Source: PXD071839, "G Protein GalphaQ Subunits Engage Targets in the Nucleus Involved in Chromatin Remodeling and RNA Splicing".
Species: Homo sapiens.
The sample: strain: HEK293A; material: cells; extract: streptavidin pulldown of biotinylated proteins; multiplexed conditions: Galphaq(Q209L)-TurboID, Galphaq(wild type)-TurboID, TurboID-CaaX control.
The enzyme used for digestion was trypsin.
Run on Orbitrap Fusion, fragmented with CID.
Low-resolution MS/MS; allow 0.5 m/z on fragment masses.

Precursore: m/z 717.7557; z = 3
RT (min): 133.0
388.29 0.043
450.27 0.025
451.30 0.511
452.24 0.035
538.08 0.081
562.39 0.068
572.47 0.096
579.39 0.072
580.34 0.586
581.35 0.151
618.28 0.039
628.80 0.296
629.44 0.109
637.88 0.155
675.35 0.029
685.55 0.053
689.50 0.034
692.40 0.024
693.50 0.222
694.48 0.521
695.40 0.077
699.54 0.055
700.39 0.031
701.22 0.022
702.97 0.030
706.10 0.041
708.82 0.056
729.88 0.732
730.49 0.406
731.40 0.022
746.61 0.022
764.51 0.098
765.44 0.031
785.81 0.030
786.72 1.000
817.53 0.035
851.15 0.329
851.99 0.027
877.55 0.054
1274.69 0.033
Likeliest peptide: [+304.2071]-DVVAQQESILALEK[+304.2071] (99%)
Modifications: a TMTpro tag on the N-terminus and a TMTpro tag on K14 | Molecular formula: C83[13C]14H165N19[15N]4O30 | Calculated monoisotopic mass: 2150.2444 Da | Source protein: Transcription initiation factor TFIID subunit 2 (TAF2, Q6P1X5) | Protein's organism: Homo sapiens | Order not fixed by the main ion series: D1-V3, Q6-E7, S8-I9
Annotated peaks: y1 +K[+304.2071] 451.30; y2 +E 580.34; y3 +L 693.50; y4 +A 764.51; y5 +L 877.55; b3 +[+304.2071]-DVV 618.28; b4 +A 689.50; b5 +Q 817.53; b7(2+) +QE 538.08; b9 +SI 1274.69; b9(2+) 637.88; b10(2+) +L 694.48; b11(2+) +A 729.88; b12(2+) +L 786.72; b13(2+) +E 851.15; y2-H2O 562.39; y3-H2O 675.35; b8-H2O(2+) 572.47; b9-H2O(2+) 628.80; b10-H2O(2+) 685.55; y1 13C 452.24; y4 13C 765.44